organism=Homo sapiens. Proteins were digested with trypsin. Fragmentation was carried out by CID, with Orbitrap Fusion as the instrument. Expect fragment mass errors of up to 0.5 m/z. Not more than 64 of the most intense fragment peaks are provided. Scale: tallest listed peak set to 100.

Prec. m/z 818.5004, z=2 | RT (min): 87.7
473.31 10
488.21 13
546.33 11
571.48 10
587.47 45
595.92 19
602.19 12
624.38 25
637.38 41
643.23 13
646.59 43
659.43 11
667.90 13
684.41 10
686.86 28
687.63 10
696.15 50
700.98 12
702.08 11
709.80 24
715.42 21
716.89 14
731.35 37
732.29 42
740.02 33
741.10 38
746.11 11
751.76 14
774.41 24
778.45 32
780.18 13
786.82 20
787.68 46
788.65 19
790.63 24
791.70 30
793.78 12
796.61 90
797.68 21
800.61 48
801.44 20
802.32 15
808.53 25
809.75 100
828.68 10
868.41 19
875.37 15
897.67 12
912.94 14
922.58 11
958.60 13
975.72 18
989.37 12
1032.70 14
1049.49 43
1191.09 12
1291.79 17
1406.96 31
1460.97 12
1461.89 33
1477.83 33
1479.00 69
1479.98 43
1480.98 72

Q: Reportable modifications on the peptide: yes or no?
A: Yes, record a TMT 6/10/11-plex tag on the N-terminus and a TMT 6/10/11-plex tag on K1.

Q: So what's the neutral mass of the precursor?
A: 1634.986 Da, found by subtracting 1.00728 from the m/z and multiplying the difference by 2.

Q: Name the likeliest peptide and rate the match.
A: (+229.16)-K(+229.16)QIFTNTVAR, 0.99

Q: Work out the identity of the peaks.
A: {"808.53": "y(7)", "1049.49": "y(9)", "587.47": "b(1)", "715.42": "b(2)", "828.68": "b(3)", "975.72": "b(4)", "1291.79": "b(7)", "646.59": "b(7)^2+", "696.15": "b(8)^2+", "1461.89": "b(9)", "958.60": "b(4)-17", "800.61": "a(3)", "809.75": "prec-18^2+"}

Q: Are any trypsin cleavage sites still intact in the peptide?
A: 1, located after K1.